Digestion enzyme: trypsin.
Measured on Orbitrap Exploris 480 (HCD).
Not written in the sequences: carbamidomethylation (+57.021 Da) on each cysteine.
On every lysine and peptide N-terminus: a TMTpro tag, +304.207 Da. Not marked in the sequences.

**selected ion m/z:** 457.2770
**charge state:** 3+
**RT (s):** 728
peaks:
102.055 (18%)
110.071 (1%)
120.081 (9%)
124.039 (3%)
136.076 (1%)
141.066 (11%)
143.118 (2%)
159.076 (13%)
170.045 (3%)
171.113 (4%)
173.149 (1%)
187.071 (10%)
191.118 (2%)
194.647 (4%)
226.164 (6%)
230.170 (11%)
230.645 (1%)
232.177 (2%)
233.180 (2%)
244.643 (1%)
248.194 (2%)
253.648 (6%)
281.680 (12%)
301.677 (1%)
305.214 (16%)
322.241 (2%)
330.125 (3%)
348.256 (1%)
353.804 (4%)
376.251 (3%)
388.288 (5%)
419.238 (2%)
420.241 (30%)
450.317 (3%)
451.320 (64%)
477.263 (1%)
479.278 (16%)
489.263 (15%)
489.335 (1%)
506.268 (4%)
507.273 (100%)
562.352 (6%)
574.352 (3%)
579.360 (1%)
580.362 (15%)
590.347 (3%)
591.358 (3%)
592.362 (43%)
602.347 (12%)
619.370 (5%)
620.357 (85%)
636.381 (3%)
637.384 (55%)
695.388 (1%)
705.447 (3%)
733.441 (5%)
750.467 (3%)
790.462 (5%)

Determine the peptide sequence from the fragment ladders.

Given a precursor m/z of 457.2770 and a charge of 3+, the neutral mass equals 1368.809 Da.

From a start of water plus a proton (19.018), the y ions read from the C-terminal end:
y1 451.320: +432.302 = K(+304.21)
y2 580.362: +129.042 = E
y3 637.384: +57.022 = G
y4 750.467: +113.083 = L/I
From the last y ion to the intact peptide (MH+): 619.35 = a stretch of undetermined residues

Reading from the N-terminal end, the b series starts at a proton (1.007):
b1 420.241: +419.234 = D with the terminal +304.21
b2 507.273: +87.032 = S
b3 620.357: +113.084 = L/I
b4 733.441: +113.084 = L/I
b5 790.462: +57.021 = G
What is left from the last b ion to MH+ less water: 561.34 = a gap, perhaps E + K(+304.21)

Assigned peptide DSLLGEK, theoretical mass 1368.811 Da. Note that the steps do not separate L from I.

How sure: 0.99
Labelled peaks: 451.320 y1 | 226.164 y1^2+ | 580.362 y2 | 637.384 y3 | 750.467 y4 | 420.241 b1 | 507.273 b2 | 620.357 b3 | 733.441 b4 | 790.462 b5 | 562.352 y2-H2O | 281.680 y2-H2O^2+ | 619.370 y3-H2O | 489.263 b2-H2O | 602.347 b3-H2O | 479.278 a2 | 592.362 a3 | 705.447 a4 | 143.118 int LG-CO | 159.076 int GE-CO | 171.113 int LG | 187.071 int GE | 102.055 E immonium | 305.214 whole tag